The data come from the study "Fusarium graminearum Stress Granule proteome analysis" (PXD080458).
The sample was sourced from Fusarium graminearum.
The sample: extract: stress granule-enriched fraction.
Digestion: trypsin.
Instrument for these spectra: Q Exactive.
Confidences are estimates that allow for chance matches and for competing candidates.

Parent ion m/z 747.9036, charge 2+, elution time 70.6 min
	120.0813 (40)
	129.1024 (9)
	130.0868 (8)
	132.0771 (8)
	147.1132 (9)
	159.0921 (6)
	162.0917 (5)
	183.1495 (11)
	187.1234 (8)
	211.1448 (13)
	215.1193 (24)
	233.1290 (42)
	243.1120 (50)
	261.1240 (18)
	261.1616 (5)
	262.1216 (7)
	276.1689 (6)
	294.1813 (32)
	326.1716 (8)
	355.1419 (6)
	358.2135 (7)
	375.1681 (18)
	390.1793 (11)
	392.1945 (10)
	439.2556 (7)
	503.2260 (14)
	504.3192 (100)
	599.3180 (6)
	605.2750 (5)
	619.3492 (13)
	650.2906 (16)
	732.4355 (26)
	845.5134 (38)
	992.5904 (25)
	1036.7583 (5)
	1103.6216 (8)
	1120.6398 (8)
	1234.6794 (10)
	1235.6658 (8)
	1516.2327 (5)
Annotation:
  120.0813 imm(F)
  129.1024 y1-H2O
  130.0868 y1-NH3
  147.1132 y1
  183.1495 internal-PI-CO
  211.1448 internal-PI
  233.1290 a2
  243.1120 b2-H2O
  261.1240 b2
  261.1616 internal-FI
  262.1216 internal-FN
  276.1689 y2-H2O
  294.1813 y2
  326.1716 internal-LDP
  358.2135 internal-PIF
  375.1681 b3
  390.1793 internal-FNQ
  439.2556 internal-ILDP
  503.2260 b4
  504.3192 y4
  619.3492 y5
  650.2906 b5
  732.4355 y6
  845.5134 y7
  992.5904 y8
  1103.6216 y9-NH3
  1120.6398 y9
  1234.6794 y10
Hits:
* [Acetyl]-AFNQFILDPIFK, probability 0.90
Molecular formula: C74H107N15O18; Precursor mass error: +0.5 ppm; Bonds covered: 9 of 11; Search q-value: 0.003; From protein: Elongation factor 2 (FUG_LOCUS187912, A0A2H3G3C5); Location: 273-284; Residues whose order the peaks leave open: A1-F2, P9-I10